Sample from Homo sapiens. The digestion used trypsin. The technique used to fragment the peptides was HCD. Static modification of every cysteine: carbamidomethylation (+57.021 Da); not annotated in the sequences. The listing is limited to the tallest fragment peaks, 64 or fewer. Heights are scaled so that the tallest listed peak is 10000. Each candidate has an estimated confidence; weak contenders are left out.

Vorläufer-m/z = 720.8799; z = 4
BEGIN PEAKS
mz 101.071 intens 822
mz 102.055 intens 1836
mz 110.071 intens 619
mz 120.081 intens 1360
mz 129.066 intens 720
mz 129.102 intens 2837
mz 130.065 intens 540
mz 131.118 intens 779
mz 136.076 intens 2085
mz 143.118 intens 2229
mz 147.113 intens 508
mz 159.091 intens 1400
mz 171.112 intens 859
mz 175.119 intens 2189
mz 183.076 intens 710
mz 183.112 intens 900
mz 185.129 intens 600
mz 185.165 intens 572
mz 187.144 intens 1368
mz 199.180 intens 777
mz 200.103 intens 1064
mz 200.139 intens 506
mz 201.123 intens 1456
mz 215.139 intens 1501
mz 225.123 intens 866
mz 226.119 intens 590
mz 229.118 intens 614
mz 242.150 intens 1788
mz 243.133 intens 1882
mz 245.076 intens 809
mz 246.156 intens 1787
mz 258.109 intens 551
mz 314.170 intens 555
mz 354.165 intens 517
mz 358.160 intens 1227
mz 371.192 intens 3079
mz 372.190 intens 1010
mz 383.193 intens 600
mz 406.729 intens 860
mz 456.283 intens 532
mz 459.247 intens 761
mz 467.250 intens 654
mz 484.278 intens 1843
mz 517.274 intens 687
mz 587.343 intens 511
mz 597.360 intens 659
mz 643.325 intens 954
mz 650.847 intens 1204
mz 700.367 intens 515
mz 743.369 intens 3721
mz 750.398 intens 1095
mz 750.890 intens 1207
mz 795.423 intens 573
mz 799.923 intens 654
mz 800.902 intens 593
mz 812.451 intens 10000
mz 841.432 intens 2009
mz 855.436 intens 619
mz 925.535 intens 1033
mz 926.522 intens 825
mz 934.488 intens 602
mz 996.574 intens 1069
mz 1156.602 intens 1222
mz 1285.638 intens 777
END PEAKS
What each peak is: 101.071 imm Q | 102.055 imm E | 110.071 imm H | 120.081 imm F | 175.119 y1 | 183.112 int VT-H2O | 185.129 int AI | 187.144 int TL-CO | 200.103 int AQ | 201.123 int VT | 215.139 int TL | 225.123 b2-NH3 | 226.119 int PQ | 229.118 int DL | 242.150 b2 | 243.133 int EI | 245.076 int ED | 258.109 int QE | 314.170 int LEA | 354.165 b3-NH3 | 358.160 int IED | 371.192 b3 | 406.729 y6++ | 456.283 a4 | 459.247 y3 | 467.250 b4-NH3 | 484.278 b4 | 587.343 y4 | 597.360 b5 | 643.325 y10++ | 750.398 y12++ | 795.423 y6-NH3 | 799.923 y13++ | 812.451 y6 | 841.432 b7 | 855.436 y14-NH3++ | 925.535 y7 | 996.574 y8 | 1156.602 y9 | 1285.638 y10
ID: IQEIIEDLEAQVTLECAIPQKFHR
How sure: 99%
Theoretical neutral mass: 2879.4851 Da | Precursor error: +1.9 ppm | Matched intensity: 66% | Backbone bonds with an ion: 15 of 23 | Protein: Vigilin (HDLBP, Q00341) | Protein positions: 863-886 | Taxon: Homo sapiens